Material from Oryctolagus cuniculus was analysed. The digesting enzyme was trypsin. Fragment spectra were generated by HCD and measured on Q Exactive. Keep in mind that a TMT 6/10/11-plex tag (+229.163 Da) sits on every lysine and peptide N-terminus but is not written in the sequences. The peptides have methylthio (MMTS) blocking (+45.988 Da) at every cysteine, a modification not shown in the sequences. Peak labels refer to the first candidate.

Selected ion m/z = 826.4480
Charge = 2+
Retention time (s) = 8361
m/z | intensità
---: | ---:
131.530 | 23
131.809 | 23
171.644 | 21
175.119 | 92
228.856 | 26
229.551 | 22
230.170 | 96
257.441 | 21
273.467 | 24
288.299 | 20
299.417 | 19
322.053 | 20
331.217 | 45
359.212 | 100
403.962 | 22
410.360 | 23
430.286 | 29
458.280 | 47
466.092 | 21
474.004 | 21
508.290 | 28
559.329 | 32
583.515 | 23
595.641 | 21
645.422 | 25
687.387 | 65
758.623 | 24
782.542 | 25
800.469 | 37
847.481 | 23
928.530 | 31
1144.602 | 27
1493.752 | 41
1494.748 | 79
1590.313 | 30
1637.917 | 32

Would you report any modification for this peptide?
Modifications to report: none.

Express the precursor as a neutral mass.
1650.881 Da, which is the difference m/z − 1.00728 multiplied by 2.

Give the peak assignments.
175.12 y1, 230.17 whole tag, 331.22 a1, 359.21 b1, 430.29 a2, 458.28 b2, 508.29 y4, 559.33 b3, 687.39 b4, 800.47 b5, 928.53 b6, 1144.60 b8

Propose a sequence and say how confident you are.
EVTQLQSEVAYR - 99%

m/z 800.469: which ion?
The ion b5 gives the peak at m/z 800.469; it corresponds to the first 5 residues (EVTQL), charge 1+.

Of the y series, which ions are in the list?
y1 and y4.

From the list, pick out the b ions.
b1, b2, b3, b4, b5, b6 and b8.

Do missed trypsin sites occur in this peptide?
No, none.